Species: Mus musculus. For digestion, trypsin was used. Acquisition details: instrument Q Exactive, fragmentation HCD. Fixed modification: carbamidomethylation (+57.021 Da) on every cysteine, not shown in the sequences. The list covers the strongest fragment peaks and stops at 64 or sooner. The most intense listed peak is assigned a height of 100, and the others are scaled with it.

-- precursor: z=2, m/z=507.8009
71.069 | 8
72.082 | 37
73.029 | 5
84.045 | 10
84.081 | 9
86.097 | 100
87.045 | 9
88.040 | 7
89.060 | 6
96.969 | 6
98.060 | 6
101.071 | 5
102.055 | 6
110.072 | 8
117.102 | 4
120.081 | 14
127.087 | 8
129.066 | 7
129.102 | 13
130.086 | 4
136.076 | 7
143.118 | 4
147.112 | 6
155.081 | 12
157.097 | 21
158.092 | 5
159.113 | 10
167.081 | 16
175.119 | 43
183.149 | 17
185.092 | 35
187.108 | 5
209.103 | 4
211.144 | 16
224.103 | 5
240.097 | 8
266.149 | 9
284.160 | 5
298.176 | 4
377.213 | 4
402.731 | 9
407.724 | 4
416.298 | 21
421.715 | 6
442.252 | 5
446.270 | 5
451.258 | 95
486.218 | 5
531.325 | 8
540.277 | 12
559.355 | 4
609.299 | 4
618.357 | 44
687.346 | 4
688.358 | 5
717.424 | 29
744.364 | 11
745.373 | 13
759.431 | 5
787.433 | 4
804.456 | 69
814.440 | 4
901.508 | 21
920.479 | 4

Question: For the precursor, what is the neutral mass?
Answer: Using (m/z − 1.00728) × 2, the mass is 1013.587 Da.

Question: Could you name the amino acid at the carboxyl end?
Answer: Arginine, symbol R.

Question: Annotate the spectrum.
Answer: 72.082: immonium V, 84.081: immonium K-NH3, 86.097: immonium L/I, 88.040: immonium D, 157.097: internal PS-CO, 158.092: y(1)-NH3, 159.113: internal SV-CO, 167.081: internal PS-H2O, 175.119: y(1), 183.149: a(2), 185.092: internal PS, 187.108: internal SV, 211.144: b(2), 266.149: internal PSV-H2O, 284.160: internal PSV, 298.176: b(3), 402.731: y(7)++, 416.298: y(3), 442.252: y(8)-H2O++, 451.258: y(8)++, 486.218: internal PSVSD, 531.325: y(4), 618.357: y(5), 717.424: y(6), 787.433: y(7)-NH3, 804.456: y(7), 901.508: y(8)

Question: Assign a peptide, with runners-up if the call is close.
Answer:
* IPSVSDLKR (confidence 0.99)

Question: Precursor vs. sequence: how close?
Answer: Since the calculated m/z is 507.8007, the error works out to +0.3 ppm.

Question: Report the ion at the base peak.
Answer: The signal at m/z 86.097 corresponds to immonium L/I, namely the immonium ion of leucine or isoleucine.

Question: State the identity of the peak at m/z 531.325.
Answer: The peak at m/z 531.325 is y(4): the last 4 residues (DLKR), charge 1+.